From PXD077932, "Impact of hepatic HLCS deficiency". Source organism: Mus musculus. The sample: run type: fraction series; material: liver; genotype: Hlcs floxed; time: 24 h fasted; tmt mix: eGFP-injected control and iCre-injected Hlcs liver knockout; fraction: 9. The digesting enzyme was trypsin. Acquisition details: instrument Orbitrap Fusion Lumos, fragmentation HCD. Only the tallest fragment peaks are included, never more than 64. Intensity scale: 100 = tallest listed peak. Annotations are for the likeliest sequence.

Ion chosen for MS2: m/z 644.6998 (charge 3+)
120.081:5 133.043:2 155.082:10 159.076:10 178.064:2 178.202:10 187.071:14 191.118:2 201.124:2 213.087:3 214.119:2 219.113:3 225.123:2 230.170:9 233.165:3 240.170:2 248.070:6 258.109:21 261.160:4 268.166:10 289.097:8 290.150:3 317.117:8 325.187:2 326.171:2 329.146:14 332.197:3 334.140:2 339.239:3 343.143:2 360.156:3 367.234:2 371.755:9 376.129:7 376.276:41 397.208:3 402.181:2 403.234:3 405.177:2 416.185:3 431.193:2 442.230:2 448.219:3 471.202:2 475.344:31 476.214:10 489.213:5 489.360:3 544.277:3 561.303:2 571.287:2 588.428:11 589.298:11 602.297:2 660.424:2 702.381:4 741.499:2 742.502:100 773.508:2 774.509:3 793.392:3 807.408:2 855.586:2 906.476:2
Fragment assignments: y5 (742.502), y1 (376.276), y2 (475.344), b3 (258.109), b2 (187.071), b4 (329.146), y3 (588.428), b6 (589.298), internal PG (155.082), b5 (476.214), internal IPG (268.166), a2 (159.076), y5^2 (371.755), intact tag (230.170), internal C(cam)Q (289.097), internal SC(cam)Q (376.129), internal SC(cam) (248.070), imm. F (120.081), internal LSC(cam)Q (489.213), b7 (702.381), internal FL (261.160), internal AFL (332.197), internal FL-28 (233.165), a5 (448.219), internal AF (219.113), internal AAF (290.150), internal AAFL (403.234), y6 (855.586), a6 (561.303), imm. C(cam) (133.043), internal AF-28 (191.118), internal AAA (214.119), internal PGLV (367.234), internal LS (201.124), b6-18 (571.287), internal C(cam)QI (402.181)
Proposed sequence: DAAAFLLSC(cam)QIPGLVK(tmt) (very strong, 99%)
Modified residues: carbamidomethylation on C9 and a TMT 6/10/11-plex tag on K16; Molecular formula: C85[13C]4H147N20[15N]O24S; Share of listed intensity explained: 83%; Cleavages seen: 11 of 15; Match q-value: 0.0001; Source protein: Clustered mitochondria protein homolog (Cluh, Q5SW19); Residues: 747-762; Taxon: Mus musculus; Precursor neutral mass: 1931.078 Da; Order not shown by the fragments: D1-A2, S8-Q10, P12-G13